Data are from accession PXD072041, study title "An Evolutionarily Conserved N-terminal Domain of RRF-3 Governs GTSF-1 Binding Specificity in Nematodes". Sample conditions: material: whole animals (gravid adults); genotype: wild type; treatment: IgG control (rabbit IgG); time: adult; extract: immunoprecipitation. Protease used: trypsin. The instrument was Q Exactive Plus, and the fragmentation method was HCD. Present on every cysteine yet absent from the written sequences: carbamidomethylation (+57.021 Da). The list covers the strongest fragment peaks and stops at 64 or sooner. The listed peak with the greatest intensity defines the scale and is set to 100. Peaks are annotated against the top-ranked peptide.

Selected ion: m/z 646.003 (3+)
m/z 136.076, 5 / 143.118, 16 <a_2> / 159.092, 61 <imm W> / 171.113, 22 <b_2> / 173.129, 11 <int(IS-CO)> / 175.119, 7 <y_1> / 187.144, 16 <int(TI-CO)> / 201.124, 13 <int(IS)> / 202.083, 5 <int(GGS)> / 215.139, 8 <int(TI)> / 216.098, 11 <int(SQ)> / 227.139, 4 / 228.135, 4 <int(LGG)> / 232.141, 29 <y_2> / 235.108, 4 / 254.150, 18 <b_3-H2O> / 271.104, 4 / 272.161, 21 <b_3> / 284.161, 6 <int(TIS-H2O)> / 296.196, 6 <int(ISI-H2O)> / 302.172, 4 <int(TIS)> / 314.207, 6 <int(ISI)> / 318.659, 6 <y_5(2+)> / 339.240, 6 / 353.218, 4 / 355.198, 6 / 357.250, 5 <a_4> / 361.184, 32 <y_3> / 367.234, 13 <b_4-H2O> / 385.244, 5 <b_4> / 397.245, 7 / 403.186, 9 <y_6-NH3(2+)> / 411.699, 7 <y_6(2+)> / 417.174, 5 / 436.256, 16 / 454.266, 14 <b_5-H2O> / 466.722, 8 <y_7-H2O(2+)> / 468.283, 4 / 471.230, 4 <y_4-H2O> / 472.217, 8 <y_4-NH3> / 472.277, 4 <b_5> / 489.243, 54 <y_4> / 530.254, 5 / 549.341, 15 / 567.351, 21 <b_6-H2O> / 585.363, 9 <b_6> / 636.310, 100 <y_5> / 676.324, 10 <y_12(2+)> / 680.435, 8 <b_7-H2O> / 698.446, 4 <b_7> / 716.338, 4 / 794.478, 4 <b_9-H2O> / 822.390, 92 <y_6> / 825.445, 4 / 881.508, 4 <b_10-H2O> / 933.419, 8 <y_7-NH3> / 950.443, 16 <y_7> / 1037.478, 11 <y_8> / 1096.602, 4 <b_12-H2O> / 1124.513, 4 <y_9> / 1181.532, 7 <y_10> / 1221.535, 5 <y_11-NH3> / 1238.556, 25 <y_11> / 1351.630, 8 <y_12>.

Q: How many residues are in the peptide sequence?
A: 18 residues long.

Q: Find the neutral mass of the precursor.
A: Applying (m/z − 1.00728) × 3 yields 1934.987 Da.

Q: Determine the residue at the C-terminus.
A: Arginine, i.e. R.

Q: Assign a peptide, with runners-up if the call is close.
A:
#1 VATISILGGSSQWFQEGR (confidence 99%)

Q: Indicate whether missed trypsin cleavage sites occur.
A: Zero missed sites.

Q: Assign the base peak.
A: The identity of the m/z 636.310 peak is y_5: the last 5 residues (FQEGR), charge 1+.

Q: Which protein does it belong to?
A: Basement membrane-specific heparan sulfate proteoglycan core protein (WBGene00099475, A0A8R1YA67, Pristionchus pacificus), residues 2800 to 2817.